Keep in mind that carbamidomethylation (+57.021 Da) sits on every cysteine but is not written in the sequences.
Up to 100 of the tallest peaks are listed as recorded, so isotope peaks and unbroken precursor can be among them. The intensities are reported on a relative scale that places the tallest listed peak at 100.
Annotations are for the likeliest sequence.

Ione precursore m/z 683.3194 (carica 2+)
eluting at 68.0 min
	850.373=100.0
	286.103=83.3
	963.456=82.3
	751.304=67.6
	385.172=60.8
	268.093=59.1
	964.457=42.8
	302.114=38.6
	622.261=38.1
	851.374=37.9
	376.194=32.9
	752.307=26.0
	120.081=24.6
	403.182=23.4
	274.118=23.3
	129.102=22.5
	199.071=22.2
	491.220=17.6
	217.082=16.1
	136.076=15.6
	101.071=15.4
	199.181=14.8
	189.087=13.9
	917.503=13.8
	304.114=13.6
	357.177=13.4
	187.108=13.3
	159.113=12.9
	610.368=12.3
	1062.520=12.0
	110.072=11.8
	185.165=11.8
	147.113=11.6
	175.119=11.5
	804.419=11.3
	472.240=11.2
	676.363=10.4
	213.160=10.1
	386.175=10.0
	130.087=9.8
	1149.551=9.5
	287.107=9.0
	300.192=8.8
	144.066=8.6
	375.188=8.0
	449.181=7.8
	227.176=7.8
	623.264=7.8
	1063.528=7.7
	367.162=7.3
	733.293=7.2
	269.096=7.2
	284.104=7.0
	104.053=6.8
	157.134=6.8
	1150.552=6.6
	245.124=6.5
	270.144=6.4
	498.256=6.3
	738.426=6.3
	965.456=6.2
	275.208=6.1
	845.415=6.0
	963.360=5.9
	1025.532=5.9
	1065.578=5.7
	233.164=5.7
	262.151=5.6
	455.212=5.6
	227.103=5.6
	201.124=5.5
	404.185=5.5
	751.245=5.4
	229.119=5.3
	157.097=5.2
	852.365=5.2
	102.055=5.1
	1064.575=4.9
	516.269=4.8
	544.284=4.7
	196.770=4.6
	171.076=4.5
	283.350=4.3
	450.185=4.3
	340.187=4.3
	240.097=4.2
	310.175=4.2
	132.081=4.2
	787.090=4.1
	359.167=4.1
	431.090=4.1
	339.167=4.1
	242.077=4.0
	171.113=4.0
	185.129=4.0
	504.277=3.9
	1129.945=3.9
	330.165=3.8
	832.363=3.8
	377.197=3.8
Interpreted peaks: [(102.055, "imm E"), (104.053, "imm M"), (159.113, "internal SV-CO"), (175.119, "y(1)"), (185.165, "internal VI-CO"), (187.108, "internal SV"), (189.087, "a(2)"), (199.071, "b(2)-H2O"), (201.124, "internal VE-CO"), (213.160, "internal VI"), (217.082, "b(2)"), (229.119, "internal VE"), (245.124, "y(2)-NH3"), (262.151, "y(2)"), (286.103, "b(3)-H2O"), (287.107, "b(3)-H2O isotope"), (300.192, "internal SVI"), (304.114, "b(3)"), (359.167, "y(3)-NH3"), (375.188, "a(4)"), (376.194, "y(3)"), (377.197, "y(3) isotope"), (385.172, "b(4)-H2O"), (386.175, "b(4)-H2O isotope"), (403.182, "b(4)"), (404.185, "b(4) isotope"), (491.220, "y(4)"), (498.256, "b(5)-H2O"), (516.269, "b(5)"), (622.261, "y(5)"), (623.264, "y(5) isotope"), (733.293, "y(6)-H2O"), (751.304, "y(6)"), (752.307, "y(6) isotope"), (832.363, "y(7)-H2O"), (850.373, "y(7)"), (851.374, "y(7) isotope"), (963.456, "y(8)"), (964.457, "y(8) isotope"), (965.456, "y(8) 2nd isotope"), (1062.520, "y(9)"), (1063.528, "y(9) isotope"), (1149.551, "y(10)"), (1150.552, "y(10) isotope")]
Proposed sequence: DTSVIVEMDNSR [very strong]
Modified residues: none
Molecular formula: C54H92N16O23S
Monoisotopic mass: 1364.6242 Da
Matched intensity: 63%
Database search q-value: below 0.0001
Observed mass: 1364.624 Da
Order not shown by the fragments: D1-T2

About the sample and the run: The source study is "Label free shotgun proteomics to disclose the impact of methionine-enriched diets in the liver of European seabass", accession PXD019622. The sample was prepared from Dicentrarchus labrax. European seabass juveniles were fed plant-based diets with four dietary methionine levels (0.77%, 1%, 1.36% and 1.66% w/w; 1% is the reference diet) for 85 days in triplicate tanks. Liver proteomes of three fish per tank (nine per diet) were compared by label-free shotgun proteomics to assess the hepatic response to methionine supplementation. Sample conditions: material: liver; time: 85 days of feeding. The digest was prepared with trypsin. Measurements were performed with Q Exactive as the instrument.